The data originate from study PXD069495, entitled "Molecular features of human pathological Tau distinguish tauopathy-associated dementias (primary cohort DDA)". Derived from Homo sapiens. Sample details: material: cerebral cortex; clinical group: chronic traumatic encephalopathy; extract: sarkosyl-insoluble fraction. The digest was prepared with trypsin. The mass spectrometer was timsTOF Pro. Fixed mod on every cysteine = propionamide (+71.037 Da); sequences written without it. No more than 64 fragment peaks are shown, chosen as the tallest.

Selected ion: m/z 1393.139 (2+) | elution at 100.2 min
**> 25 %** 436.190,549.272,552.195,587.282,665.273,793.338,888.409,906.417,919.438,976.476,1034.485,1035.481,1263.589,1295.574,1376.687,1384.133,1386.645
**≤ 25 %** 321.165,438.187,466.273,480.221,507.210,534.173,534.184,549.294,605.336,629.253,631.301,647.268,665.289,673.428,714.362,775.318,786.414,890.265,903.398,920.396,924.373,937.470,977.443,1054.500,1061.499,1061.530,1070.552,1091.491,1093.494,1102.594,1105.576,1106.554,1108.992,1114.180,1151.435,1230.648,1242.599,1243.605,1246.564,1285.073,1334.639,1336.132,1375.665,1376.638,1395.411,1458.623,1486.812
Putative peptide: DGESYLQLQDLLDGFDGPCVLDCK
Conf.: very high, 99%
Monoisotopic mass: 2784.2622 Da
Matched intensity: 48%
Taxon: Homo sapiens
Precursor neutral mass: 2784.263 Da
Order taken from the database: D1-E3, S4-Y5, D10-L12, G14-F15, P18-V20, C23-K24
Matched peaks: 321.17 -> y2, 436.19 -> y3, 534.18 -> b5-H2O, 549.27 -> y4, 552.20 -> b5, 631.30 -> y5-NH3, 647.27 -> b6-H2O, 665.27 -> b6, 775.32 -> b7-H2O, 793.34 -> b7, 888.41 -> b8-H2O, 906.42 -> b8, 919.44 -> y7, 976.48 -> y8, 1034.49 -> b9, 1091.49 -> y9, 1242.60 -> y21++, 1295.57 -> y11, 1375.67 -> b12, 1384.13 -> p-H2O++